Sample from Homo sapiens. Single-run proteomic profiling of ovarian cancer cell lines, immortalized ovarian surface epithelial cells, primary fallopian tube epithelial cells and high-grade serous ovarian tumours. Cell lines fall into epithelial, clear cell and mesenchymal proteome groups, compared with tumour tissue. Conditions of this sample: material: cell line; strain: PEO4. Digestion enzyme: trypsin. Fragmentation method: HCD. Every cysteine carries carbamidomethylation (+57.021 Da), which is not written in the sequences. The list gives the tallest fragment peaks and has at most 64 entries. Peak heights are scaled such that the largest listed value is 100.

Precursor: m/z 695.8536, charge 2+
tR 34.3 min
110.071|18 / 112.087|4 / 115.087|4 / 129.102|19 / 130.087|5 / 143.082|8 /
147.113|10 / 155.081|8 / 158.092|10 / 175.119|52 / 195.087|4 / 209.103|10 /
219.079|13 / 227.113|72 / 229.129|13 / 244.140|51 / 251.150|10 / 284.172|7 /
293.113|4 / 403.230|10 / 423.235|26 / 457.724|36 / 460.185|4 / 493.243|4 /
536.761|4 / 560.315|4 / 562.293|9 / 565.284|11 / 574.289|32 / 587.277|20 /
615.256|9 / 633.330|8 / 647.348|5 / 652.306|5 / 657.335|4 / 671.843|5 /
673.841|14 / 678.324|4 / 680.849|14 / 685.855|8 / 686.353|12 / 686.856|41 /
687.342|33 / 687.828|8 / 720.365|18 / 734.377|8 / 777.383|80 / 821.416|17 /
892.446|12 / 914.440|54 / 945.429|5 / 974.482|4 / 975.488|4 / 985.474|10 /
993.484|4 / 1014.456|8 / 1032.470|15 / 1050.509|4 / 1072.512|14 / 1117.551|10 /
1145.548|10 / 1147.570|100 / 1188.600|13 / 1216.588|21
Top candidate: SRPGTASSSGGSIAR
ID confidence: confident
Next best: -
Elemental formula: C54H95N21O22
Precursor mass error: -2.4 ppm
From protein: Nuclear receptor corepressor 2 (NCOR2, Q9Y618)
Location: 1510-1524
Observed mass: 1389.693 Da
Residues whose order the peaks leave open: S1-R2
Peak annotations:
1147.57	y_13
227.11	b_2-NH3
175.12	y_1
244.14	b_2
686.86	p-H2O²⁺
687.34	p-NH3²⁺
574.29	y_13²⁺
1216.59	b_14
821.42	y_9
1032.47	b_12
1188.60	a_14
229.13	y_2-NH3
892.45	y_10
565.28	y_13-H2O²⁺
158.09	y_1-NH3
1117.55	a_13
1145.55	b_13
734.38	y_8
155.08	int PG
1014.46	b_12-H2O
945.43	b_11
647.35	y_7
560.32	y_6
993.48	y_11
1050.51	y_12
112.09	immonium R-NH3
975.49	y_11-H2O
657.34	b_7